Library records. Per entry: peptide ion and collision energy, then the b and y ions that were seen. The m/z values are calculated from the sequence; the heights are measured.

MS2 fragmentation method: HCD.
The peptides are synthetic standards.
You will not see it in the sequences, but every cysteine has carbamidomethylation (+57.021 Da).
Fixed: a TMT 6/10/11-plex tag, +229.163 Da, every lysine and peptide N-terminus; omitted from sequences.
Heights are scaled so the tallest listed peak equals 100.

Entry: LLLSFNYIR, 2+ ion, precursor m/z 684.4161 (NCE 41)
175.119		100 [y1]
288.203		13 [y2]
343.254		100 [b1]
451.266		31 [y3]
456.338		79 [b2]
565.309		10 [y4]
569.422		53 [b3]
656.454		60 [b4]
712.378		9 [y5]
799.410		28 [y6]
803.523		24 [b5]
912.494		32 [y7]
917.566		66 [b6]
1025.578		43 [y8]
1080.629		11 [b7]

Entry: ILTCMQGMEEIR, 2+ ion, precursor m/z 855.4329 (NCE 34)
175.119		53 [y1]
288.203		87 [y2]
343.254		100 [b1]
417.246		20 [y3]
456.338		44 [b2]
546.288		4 [y4]
557.386		19 [b3]
677.329		2 [y5]
717.417		15 [b4]
734.350		12 [y6]
848.457		12 [b5]
862.409		7 [y7]
976.516		12 [b6]
993.449		7 [y8]
1033.537		11 [b7]
1153.480		12 [y9]
1164.578		6 [b8]
1254.528		22 [y10]
1293.620		8 [b9]
1367.612		28 [y11]
1422.663		11 [b10]
1535.747		3 [b11]

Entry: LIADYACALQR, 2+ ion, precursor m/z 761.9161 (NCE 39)
175.119		61 [y1]
303.178		10 [y2]
343.254		100 [b1]
416.262		7 [y3]
456.338		38 [b2]
487.299		10 [y4]
527.375		16 [b3]
534.251		3 [y9++]
642.402		78 [b4]
647.329		7 [y5]
718.366		9 [y6]
805.466		27 [b5]
876.503		27 [b6]
881.430		73 [y7]
996.457		12 [y8]
1036.533		13 [b7]
1067.494		23 [y9]
1107.571		12 [b8]
1180.578		24 [y10]
1220.655		3 [b9]
1348.713		4 [b10]

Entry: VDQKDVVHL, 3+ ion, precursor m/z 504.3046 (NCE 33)
132.102		1 [y1]
269.161		39 [y2]
329.239		2 [b1]
368.229		3 [y3]
444.266		6 [b2]
465.295		4 [b4++]
522.808		68 [b5++]
534.324		2 [y7++]
572.342		68 [b6++]
621.877		100 [b7++]
690.406		2 [b8++]

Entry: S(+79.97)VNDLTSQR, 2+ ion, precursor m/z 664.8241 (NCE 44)
175.119		100 [y1]
303.178		14 [y2]
390.210		18 [y3]
397.169		17 [b1]
491.257		17 [y4]
604.341		95 [y5]
610.280		7 [b3]
719.368		8 [y6]
725.307		18 [b4]
833.411		11 [y7]
932.480		8 [y8]

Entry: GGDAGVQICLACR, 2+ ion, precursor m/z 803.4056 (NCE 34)
175.119		29 [y1]
287.192		9 [b1]
335.150		7 [y2]
344.213		4 [b2]
406.187		5 [y3]
459.240		100 [b3]
519.271		8 [y4]
530.277		11 [b4]
587.299		22 [b5]
679.301		14 [y5]
686.367		33 [b6]
792.385		9 [y6]
814.426		50 [b7]
920.444		13 [y7]
927.510		25 [b8]
1019.513		4 [y8]
1076.534		17 [y9]
1087.540		19 [b9]
1147.571		81 [y10]
1200.624		8 [b10]
1262.598		5 [y11]
1271.661		10 [b11]
1319.620		9 [y12]
1431.692		10 [b12]

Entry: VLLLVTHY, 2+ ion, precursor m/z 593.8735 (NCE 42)
319.140		36 [y2]
329.239		32 [b1]
420.188		7 [y3]
442.323		54 [b2]
555.407		100 [b3]
668.491		88 [b4]
767.559		28 [b5]
868.607		7 [b6]

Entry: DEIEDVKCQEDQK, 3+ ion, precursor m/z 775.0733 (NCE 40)
345.197		43 [b1]
376.276		31 [y1]
474.240		56 [b2]
504.334		69 [y2]
587.324		24 [b3]
619.361		22 [y3]
644.363		13 [b7++]
697.379		7 [y7++]
716.366		24 [b4]
724.379		7 [b8++]
746.913		30 [y8++]
748.404		15 [y4]
788.408		6 [b9++]
804.427		6 [y9++]
831.393		100 [b5]
852.929		6 [b10++]
868.948		5 [y10++]
876.462		10 [y5]
910.443		28 [b11++]
925.490		6 [y11++]
930.462		21 [b6]
974.472		6 [b12++]
990.011		5 [y12++]
1036.493		23 [y6]
1287.720		3 [b7]
1393.751		5 [y7]

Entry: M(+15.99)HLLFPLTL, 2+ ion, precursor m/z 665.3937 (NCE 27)
233.150		27 [y2]
346.234		2 [y3]
370.720		22 [b4++]
377.206		2 [b1]
443.286		92 [y4]
444.254		79 [b5++]
492.781		44 [b6++]
514.265		7 [b2]
549.323		50 [b7++]
590.355		22 [y5]
599.846		29 [b8++]
627.349		12 [b3]
740.433		38 [b4]
887.501		100 [b5]
1097.638		6 [b7]